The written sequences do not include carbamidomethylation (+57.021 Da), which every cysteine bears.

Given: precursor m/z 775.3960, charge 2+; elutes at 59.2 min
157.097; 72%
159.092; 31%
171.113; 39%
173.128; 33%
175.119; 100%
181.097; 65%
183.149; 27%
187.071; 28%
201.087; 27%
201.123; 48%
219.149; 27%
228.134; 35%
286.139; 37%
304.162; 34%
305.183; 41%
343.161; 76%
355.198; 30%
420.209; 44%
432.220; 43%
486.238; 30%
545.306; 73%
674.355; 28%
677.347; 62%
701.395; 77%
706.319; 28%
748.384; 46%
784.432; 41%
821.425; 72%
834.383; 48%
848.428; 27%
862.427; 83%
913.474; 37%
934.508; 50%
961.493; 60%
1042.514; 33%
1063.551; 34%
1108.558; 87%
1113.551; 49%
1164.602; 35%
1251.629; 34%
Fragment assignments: [(305.18, "y3 +SAK"), (420.21, "y4 +D"), (677.35, "y7 +GSI"), (748.38, "y8 +A"), (862.43, "y9 +N"), (961.49, "y10 +V"), (1108.56, "y11 +F"), (157.10, "b2 +GV"), (228.13, "b3 +A"), (343.16, "b4 +D"), (201.12, "y2-NH3"), (1113.55, "b12-NH3"), (286.14, "int(VAD)")]
Leading candidate: GVADVFVNAGSIDSAK
Confidence: 0.99
Also possible: none
Formula: C67H108N18O24; Precursor error: -0.6 ppm; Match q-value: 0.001; Observed mass: 1548.777 Da; Order not shown by the fragments: G1-V2, G10-I12, S14-K16

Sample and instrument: The proteins underwent trypsin digestion. Spectra from Q Exactive HF, fragmentation method HCD.